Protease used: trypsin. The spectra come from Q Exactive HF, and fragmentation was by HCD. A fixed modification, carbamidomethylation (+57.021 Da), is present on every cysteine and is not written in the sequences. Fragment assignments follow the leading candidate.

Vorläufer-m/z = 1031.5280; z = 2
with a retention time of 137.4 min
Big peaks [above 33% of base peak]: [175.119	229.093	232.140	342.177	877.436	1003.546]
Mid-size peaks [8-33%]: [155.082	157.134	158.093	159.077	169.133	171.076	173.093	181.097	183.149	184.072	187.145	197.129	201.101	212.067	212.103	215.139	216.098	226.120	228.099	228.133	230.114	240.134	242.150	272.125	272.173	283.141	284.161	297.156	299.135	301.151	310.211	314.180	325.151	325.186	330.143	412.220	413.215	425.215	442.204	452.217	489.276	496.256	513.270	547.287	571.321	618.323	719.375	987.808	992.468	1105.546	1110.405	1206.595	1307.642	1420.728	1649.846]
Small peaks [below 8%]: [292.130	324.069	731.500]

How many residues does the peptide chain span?
Its length is 20 residues.

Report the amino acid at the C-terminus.
Residue: arginine (R).

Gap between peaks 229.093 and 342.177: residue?
The spacing of 113.084 matches leucine or isoleucine (L/I), whose residue mass is 113.084.

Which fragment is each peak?
175.12 [y1 +R] | 232.14 [y2 +G] | 547.29 [y5 +SLD] | 618.32 [y6 +A] | 719.38 [y7 +T] | 877.44 [y9 +SA] | 992.47 [y10 +D] | 1105.55 [y11 +L] | 1206.60 [y12 +T] | 1307.64 [y13 +T] | 1420.73 [y14 +L] | 1649.85 [y16 +TQ] | 229.09 [b2 +NN] | 342.18 [b3 +L] | 413.22 [b4 +A] | 158.09 [y1-NH3] | 330.14 [y3-NH3] | 212.07 [b2-NH3] | 325.15 [b3-NH3] | 496.26 [b5-H2O] | 201.10 [a2] | 314.18 [a3] | 155.08 [internal AT-H2O] | 159.08 [internal SA] | 173.09 [internal AT] | 187.15 [internal LT-CO] | 197.13 [internal LT-H2O] | 212.10 [internal TQ-H2O] | 215.14 [internal LT] | 228.13 [internal NL] | 230.11 [internal TQ] | 242.15 [internal QL] | 283.14 [internal ATQ-H2O] | 301.15 [internal ATQ]

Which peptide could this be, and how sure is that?
NNLATQLTTLDSATASLDGR
Assignment confidence: 99%

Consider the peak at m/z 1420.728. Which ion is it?
At m/z 1420.728 the ion is y14, which denotes the last 14 residues (LTTLDSATASLDGR), charge 1+.

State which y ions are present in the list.
y1, y2, y5, y6, y7, y9, y10, y11, y12, y13, y14 and y16.

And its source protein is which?
Uncharacterized protein (CHLRE_06g298500v5, A0A2K3DQR9), residues 554 to 573.

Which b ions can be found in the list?
b2, b3 and b4.